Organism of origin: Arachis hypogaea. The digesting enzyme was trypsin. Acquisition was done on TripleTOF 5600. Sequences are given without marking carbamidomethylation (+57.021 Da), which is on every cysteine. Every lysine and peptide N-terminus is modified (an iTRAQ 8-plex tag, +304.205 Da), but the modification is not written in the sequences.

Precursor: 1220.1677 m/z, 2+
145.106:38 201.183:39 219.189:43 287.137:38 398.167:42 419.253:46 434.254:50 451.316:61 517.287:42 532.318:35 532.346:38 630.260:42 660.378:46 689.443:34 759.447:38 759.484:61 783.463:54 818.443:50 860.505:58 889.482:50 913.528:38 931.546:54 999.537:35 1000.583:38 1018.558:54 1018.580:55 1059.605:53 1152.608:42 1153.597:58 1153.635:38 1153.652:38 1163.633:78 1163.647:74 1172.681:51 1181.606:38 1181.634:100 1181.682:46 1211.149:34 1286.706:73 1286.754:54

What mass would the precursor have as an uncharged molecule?
Neutral mass: 2438.321 Da; formula: (m/z − 1.00728) × 2.

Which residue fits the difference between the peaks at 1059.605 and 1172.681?
Here the gap is 113.076, a match for leucine or isoleucine (L/I) with its residue mass of 113.084.

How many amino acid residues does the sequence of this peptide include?
Number of residues: 18.

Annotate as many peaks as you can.
434.25 b1
451.32 y1
517.29 b2-H2O
783.46 y4
818.44 b5
889.48 b6
999.54 y6
1059.61 b8
1153.60 y8
1172.68 b9
1211.15 precursor-H2O 2+
1286.71 b10

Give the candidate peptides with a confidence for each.
* ETPSVAGIINPGSEGFQK, 99%